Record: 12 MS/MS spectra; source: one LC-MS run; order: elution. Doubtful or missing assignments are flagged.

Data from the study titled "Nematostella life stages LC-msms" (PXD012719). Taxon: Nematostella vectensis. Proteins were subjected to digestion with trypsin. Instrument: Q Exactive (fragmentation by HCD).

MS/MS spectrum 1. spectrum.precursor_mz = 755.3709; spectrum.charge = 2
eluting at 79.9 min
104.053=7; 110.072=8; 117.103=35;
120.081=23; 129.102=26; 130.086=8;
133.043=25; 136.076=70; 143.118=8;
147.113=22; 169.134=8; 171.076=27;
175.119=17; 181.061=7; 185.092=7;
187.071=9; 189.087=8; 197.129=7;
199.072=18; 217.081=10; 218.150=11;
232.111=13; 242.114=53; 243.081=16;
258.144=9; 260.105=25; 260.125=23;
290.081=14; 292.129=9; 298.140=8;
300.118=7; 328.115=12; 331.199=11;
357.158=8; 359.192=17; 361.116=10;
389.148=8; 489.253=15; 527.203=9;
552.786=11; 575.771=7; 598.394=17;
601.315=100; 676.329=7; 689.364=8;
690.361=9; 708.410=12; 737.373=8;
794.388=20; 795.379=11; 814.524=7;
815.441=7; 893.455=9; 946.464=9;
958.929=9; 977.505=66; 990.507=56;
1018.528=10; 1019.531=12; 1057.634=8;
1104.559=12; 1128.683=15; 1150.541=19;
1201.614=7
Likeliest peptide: STAVC[Carbamidomethyl]PVGGPFASMK with an M+1 precursor
Conf.: 0.99
Neutral mass: 1508.727 Da (M+1 peak)
Peak labels:
990.507: y10
242.114: b3-H2O
171.076: b2-H2O
129.102: y1-H2O
133.043: C(cam) immonium
120.081: F immonium
260.125: b3
147.113: y1
794.388: y8
1150.541: y11
359.192: b4
331.199: a4
893.455: y9
189.087: b2
130.086: y1-NH3
737.373: y7
357.158: int VC[Carbamidomethyl]P
104.053: M immonium
575.771: y11^2

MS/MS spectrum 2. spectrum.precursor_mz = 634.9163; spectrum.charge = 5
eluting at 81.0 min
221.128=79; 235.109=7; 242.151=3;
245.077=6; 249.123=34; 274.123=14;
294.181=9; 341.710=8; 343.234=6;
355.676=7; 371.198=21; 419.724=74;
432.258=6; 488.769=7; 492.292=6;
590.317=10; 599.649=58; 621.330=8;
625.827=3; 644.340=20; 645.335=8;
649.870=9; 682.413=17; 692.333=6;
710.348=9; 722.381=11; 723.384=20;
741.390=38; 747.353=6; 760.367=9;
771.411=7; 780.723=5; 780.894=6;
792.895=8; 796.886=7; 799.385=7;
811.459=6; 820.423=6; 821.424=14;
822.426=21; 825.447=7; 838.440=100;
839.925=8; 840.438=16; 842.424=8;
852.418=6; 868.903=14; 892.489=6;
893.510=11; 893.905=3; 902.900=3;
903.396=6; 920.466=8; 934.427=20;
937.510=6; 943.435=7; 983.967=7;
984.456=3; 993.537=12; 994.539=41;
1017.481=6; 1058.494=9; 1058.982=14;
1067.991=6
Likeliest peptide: TFMGSVSEYC[Carbamidomethyl]IHHATTPITVVPPPDREK with an M+1 precursor
Conf.: 0.90
Neutral mass: 3169.545 Da (M+1 peak)
Peak labels:
838.440: y7
221.128: a2
419.724: y7^2
741.390: y6
249.123: b2
371.198: y6^2
822.426: y7-NH3 iso1
723.384: y19^3
644.340: y5
821.424: y7-NH3
274.123: int C[Carbamidomethyl]I
1058.494: b19-H2O^2
294.181: int VPP
903.396: b16-H2O^2 iso1
820.423: y7-H2O
937.510: y8
692.333: int PPPDRE
432.258: y3
902.900: b16-H2O^2

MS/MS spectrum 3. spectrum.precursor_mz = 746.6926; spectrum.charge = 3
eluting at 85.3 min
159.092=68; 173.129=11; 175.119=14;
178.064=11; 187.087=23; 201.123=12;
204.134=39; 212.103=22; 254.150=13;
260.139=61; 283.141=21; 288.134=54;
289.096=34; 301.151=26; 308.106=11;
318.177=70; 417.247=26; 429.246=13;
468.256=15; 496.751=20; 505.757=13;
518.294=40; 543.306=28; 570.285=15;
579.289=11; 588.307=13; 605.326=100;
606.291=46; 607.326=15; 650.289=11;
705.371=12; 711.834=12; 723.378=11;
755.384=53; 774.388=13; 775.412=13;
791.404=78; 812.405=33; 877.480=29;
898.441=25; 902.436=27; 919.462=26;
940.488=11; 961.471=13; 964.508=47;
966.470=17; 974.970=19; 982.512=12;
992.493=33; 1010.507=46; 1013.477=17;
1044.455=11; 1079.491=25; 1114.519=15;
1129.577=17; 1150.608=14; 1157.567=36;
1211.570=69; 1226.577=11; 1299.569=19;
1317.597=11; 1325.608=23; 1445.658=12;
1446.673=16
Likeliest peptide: TWVRPDGPTFC[Carbamidomethyl]QWSTVNGK with an M+2 precursor
Conf.: 0.99
Neutral mass: 2237.056 Da (M+2 peak)
Peak labels:
605.326: y6
791.404: y7
318.177: y3
159.092: W immonium
260.139: a2
288.134: b2
755.384: b6
1010.507: b9
518.294: y5
204.134: y2
1157.567: b10
289.096: int C[Carbamidomethyl]Q
812.405: b7
992.493: b9-H2O
543.306: b4
902.436: y8-NH3
301.151: y3-NH3
919.462: y8
417.247: y4
1079.491: y9
496.751: b9-H2O^2
974.970: y17^2
1129.577: a10
1446.673: b12 iso1
468.256: int VRPD
570.285: b10-H2O^2
505.757: b9^2
982.512: a9
201.123: int TV
1445.658: b12
308.106: int FC[Carbamidomethyl]
1317.597: b11
173.129: int TV-CO
579.289: b10^2

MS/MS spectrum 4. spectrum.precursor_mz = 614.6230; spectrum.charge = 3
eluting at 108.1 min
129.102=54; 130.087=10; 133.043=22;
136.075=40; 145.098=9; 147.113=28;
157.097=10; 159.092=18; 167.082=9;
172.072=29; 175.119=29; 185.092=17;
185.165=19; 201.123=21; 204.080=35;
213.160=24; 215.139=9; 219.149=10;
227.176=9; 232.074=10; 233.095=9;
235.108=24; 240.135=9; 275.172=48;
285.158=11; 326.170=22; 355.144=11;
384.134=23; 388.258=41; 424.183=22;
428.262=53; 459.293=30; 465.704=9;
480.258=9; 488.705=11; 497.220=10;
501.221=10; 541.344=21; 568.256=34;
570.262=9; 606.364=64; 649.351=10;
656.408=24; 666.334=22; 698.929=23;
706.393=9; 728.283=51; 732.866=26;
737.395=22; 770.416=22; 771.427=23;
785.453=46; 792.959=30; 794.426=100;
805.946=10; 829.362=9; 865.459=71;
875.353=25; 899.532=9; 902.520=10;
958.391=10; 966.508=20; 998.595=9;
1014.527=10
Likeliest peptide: MDHLAC[Carbamidomethyl]FTAGMFALGAK with an M+1 precursor
Conf.: 0.99
Neutral mass: 1840.847 Da (M+1 peak)
Peak labels:
794.426: y8
865.459: y9
606.364: y6
129.102: y1-H2O
728.283: b6
275.172: y3
388.258: y4
204.080: int AC[Carbamidomethyl]-CO
568.256: b5
459.293: y5
147.113: y1
875.353: b7
384.134: b3
133.043: C(cam) immonium
737.395: y7
201.123: y2-NH3
966.508: y10
488.705: b8^2
130.087: y1-NH3
497.220: b4
232.074: int AC[Carbamidomethyl]
958.391: b8-H2O

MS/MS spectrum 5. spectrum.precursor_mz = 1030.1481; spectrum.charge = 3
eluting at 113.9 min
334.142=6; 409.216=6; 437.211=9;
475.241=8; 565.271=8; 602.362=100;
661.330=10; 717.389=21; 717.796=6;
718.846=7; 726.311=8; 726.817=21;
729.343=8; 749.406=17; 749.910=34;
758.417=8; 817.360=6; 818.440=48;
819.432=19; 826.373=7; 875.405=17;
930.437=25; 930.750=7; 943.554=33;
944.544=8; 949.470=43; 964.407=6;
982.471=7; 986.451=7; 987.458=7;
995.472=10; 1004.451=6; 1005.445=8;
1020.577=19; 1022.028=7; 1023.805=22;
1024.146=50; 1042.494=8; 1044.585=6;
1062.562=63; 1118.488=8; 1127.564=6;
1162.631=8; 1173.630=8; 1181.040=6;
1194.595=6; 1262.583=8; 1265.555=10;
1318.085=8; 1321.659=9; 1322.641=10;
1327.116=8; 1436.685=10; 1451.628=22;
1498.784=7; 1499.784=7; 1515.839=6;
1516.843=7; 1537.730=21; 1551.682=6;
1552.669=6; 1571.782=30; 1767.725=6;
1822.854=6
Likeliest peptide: EGLHQYFENFGEVTDC[Carbamidomethyl]VLMTDPTTKR with an M+1 precursor
Conf.: 0.99
Neutral mass: 3087.422 Da (M+1 peak)
Peak labels:
602.362: y5
1062.562: y9
1024.146: precursor-NH3^3
818.440: y7
949.470: y8
1023.805: precursor-H2O^3
1451.628: b12
1537.730: y13
717.389: y6
726.817: b12^2 iso1
875.405: b7
661.330: y11^2
1265.555: b10
1436.685: y12
1321.659: y11
437.211: b4
565.271: b5
1118.488: b9
726.311: b12^2
475.241: y8^2
1042.494: y18^2
826.373: b14^2
718.846: y12^2
1822.854: y16
817.360: b14-H2O^2
1004.451: b8
717.796: b12-NH3^2
334.142: int FGE
409.216: a4

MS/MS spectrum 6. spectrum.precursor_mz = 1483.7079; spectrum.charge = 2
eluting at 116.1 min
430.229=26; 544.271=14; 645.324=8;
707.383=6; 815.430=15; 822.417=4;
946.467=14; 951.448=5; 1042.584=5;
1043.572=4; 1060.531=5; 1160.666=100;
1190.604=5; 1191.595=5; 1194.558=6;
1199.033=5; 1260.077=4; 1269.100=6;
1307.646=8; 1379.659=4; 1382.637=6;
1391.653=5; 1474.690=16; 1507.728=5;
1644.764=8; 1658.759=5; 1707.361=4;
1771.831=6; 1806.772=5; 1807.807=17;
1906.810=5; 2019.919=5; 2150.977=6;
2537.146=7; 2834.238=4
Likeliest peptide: IASNIAHDEGWLAEHMMIMGLTNPEGK with an M+1 precursor
Conf.: 0.99
Neutral mass: 2965.401 Da (M+1 peak)
Peak labels:
430.229: y4
1474.690: precursor-NH3^2
815.430: y8
544.271: y5
946.467: y9
645.324: y6
1644.764: b15
1307.646: b12
1382.637: y25-NH3^2
707.383: b7
1771.831: y16
2150.977: b19
1194.558: b11
1658.759: y15
951.448: b9
2019.919: b18
1190.604: y11
1507.728: b14
1260.077: b23-NH3^2
822.417: b8

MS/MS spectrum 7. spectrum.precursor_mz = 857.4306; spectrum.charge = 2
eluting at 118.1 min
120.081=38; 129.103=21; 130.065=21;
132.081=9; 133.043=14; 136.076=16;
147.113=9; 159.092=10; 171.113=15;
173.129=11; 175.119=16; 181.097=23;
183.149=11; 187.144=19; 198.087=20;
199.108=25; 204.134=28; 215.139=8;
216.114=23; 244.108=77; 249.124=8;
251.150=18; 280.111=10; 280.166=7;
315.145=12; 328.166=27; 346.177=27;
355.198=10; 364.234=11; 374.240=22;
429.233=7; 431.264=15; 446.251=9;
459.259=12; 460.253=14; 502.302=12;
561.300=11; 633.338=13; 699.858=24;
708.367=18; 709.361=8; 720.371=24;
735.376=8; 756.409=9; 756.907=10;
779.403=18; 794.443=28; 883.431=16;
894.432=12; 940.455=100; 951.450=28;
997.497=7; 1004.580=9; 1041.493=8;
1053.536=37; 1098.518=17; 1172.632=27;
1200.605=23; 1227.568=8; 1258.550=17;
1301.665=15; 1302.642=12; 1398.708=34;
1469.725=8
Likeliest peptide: GWAPTFIGYSMQGLGK with an M+1 precursor
Conf.: 0.99
Neutral mass: 1712.847 Da (M+1 peak)
Peak labels:
940.455: y9
244.108: b2
120.081: F immonium
1053.536: y10
1398.708: y13
204.134: y2
328.166: int PTF-H2O
346.177: int PTF
199.108: int PT
720.371: y7
699.858: y13^2
181.097: int PT-H2O
216.114: a2
1200.605: y11
374.240: y4
129.103: y1-H2O
883.431: y8
136.076: Y immonium
171.113: int IG
1301.665: y12
633.338: y6
459.259: int PTFI
502.302: y5
315.145: b3
159.092: W immonium
147.113: y1
735.376: y14^2
249.124: int TF

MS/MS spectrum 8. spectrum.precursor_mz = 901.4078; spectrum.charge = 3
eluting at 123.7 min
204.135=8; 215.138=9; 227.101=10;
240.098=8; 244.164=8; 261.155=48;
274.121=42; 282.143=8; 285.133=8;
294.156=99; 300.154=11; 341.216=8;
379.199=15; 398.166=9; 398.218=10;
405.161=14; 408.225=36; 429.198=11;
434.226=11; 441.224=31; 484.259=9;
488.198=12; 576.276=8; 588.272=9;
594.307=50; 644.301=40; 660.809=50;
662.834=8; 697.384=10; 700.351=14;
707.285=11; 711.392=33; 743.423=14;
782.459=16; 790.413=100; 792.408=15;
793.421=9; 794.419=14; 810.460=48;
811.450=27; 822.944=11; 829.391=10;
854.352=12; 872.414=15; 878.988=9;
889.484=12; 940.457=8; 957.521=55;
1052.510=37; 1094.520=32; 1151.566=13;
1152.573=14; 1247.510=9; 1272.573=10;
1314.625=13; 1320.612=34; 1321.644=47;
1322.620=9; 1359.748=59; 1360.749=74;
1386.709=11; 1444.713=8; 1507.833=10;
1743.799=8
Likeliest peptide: LC[Carbamidomethyl]MLTVETTDTDPEGNESIWFGGK with an M+2 precursor
Conf.: 0.90
Neutral mass: 2701.202 Da (M+2 peak)
Peak labels:
660.809: y12^2
594.307: y5
261.155: y3
274.121: b2
408.225: y4
1320.612: y12
1094.520: y10
700.351: b6-H2O
405.161: b3
794.419: y7
829.391: b7-H2O
398.166: int PEGN
204.135: y2

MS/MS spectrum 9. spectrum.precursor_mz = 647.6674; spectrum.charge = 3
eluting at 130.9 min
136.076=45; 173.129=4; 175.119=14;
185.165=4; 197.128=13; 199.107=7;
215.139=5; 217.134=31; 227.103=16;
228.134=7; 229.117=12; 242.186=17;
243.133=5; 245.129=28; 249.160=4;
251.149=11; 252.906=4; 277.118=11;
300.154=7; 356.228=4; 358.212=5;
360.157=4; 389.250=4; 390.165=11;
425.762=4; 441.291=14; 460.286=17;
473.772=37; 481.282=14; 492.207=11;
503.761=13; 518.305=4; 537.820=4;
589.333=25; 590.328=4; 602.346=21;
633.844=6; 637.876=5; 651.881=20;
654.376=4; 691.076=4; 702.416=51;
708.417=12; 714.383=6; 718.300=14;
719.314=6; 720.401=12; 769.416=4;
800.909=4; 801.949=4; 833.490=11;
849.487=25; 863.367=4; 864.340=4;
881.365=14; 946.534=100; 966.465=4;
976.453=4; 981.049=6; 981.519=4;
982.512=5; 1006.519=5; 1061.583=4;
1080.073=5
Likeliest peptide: FETNPEYIPFLEATLR with an M+1 precursor
Conf.: 0.99
Neutral mass: 1939.980 Da (M+1 peak)
Peak labels:
946.534: y8
702.416: y6
136.076: Y immonium
473.772: y8^2
217.134: int PF-CO
245.129: int PF
849.487: y7
589.333: y5
460.286: y4
227.103: int PE
718.300: b6
881.365: b7
175.119: y1
197.128: int TL-H2O
390.165: int PEY
492.207: b4
277.118: b2
199.107: int PE-CO
358.212: int IPF
215.139: int TL
243.133: int LE
863.367: b7-H2O
360.157: b3-H2O
389.250: y3
976.453: b8-H2O
864.340: b7-NH3

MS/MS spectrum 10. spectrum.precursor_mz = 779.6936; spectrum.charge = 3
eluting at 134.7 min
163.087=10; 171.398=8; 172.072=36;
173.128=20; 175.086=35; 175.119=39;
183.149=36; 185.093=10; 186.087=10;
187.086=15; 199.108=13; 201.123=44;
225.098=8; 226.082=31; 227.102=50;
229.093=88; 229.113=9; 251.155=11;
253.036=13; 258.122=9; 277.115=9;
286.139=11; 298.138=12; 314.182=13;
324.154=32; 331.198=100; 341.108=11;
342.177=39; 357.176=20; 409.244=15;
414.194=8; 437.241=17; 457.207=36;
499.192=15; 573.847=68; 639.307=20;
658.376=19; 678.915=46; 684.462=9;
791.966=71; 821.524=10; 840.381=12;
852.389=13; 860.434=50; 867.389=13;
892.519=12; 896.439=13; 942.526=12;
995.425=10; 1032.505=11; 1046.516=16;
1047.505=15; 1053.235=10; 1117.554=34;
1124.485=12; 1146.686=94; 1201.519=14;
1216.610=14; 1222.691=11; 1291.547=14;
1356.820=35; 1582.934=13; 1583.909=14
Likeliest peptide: ENDWGFSHFVAWSDVLDPSK with an M+1 precursor
Conf.: 0.90
Neutral mass: 2336.059 Da (M+1 peak)
Peak labels:
331.198: y3
860.434: y8
1117.554: y10
226.082: b2-H2O
658.376: y6
1046.516: y9
1201.519: b10-H2O
1216.610: y11
896.439: y16^2
341.108: b3-H2O

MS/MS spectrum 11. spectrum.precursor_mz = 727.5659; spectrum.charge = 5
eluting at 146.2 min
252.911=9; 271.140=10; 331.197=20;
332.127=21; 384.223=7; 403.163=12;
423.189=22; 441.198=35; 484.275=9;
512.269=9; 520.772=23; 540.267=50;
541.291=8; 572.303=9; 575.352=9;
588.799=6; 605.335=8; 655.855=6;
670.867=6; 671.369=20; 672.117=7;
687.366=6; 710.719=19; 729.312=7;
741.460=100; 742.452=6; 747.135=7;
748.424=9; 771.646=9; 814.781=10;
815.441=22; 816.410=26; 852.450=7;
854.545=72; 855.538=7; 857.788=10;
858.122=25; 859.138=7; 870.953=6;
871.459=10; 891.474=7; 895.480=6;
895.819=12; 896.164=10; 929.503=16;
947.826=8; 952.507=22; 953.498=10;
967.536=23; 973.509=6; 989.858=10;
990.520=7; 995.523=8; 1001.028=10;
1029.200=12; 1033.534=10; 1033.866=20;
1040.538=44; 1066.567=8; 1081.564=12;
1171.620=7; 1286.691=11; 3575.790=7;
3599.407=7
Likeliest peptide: AMEAMNEGNLEEAIKLFTDAIMKNPHSAPLFAK with an M+2 precursor
Conf.: 0.80
Not ruled out: none of these [0.20]
Neutral mass: 3632.793 Da (M+2 peak)
Peak labels:
858.122: y23^3 iso1
967.536: y9
952.507: y26^3
332.127: b3
1033.866: y28^3 iso1
671.369: y12^2 iso1
1081.564: y10
403.163: b4
895.819: y24^3 iso1
1001.028: y18^2
857.788: y23^3
871.459: y16^2 iso1
814.781: y22^3
1033.534: y28^3
575.352: y5
484.275: y9^2
995.523: y27^3
541.291: y10^2
605.335: y11^2
670.867: y12^2
895.480: y24^3
870.953: y16^2

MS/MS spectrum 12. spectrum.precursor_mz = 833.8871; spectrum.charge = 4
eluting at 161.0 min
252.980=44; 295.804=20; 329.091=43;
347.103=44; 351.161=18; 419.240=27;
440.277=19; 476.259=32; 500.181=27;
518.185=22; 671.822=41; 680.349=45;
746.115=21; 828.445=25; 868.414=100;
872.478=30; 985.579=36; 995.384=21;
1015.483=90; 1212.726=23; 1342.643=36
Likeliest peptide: EGC[Carbamidomethyl]LPGTFIHPSYVQDIMGDVFGMGFGPFR with an M+1 precursor
Conf.: 0.45
Not ruled out: EGC[Carbamidomethyl]LPGTFIHPSYVQ[Deamidated]DIMGDVFGMGFGPFR [0.15]; none of these [0.40]
The extra dalton could be deamidation or an isotope peak.
Neutral mass: 3331.519 Da (M+1 peak)
Peak labels for the leading candidate:
868.414: y8
1015.483: y9
680.349: y6
347.103: b3
329.091: b3-H2O
476.259: y4
419.240: y3